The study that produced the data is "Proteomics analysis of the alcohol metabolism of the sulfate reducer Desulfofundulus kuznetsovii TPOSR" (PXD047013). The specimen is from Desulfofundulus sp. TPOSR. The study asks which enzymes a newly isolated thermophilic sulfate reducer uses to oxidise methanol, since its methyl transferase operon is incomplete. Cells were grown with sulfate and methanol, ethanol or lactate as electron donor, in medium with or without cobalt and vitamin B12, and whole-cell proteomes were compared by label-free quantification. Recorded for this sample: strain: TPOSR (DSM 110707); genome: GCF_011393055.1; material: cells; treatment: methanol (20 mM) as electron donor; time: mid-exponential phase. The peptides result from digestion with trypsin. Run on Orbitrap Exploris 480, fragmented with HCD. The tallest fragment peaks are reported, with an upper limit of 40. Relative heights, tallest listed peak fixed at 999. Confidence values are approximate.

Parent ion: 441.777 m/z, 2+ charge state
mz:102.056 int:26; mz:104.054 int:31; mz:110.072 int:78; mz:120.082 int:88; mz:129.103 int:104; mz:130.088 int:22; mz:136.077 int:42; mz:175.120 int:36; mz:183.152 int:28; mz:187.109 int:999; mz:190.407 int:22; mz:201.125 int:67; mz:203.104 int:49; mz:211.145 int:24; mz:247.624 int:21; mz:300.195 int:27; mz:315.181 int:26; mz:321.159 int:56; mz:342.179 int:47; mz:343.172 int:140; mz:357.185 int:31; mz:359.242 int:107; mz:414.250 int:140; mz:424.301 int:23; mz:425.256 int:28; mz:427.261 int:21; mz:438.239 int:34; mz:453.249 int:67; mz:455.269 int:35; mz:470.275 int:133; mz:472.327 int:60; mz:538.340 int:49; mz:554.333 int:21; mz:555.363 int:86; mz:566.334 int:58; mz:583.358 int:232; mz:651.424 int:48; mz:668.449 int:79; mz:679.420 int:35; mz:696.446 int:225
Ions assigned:
internal-IP-CO 183.152
y2+ 187.109
internal-IP 211.145
y3+ 300.195
internal-GGNL 342.179
b4+ 357.185
b5-NH3+ 453.249
b5+ 470.275
a6+ 555.363
b6-NH3+ 566.334
b6+ 583.358
a7+ 668.449
b7-NH3+ 679.420
b7+ 696.446
Best hit: KGGNLIIPA
Probability: 0.98
Modified residues: none | Monoisotopic mass: 881.5335 Da | Explained intensity: 60% | Bonds covered: 4 of 8 | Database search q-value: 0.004 | Precursor neutral mass: 881.539 Da | Stretches of unproven order: K1-N4, P8-A9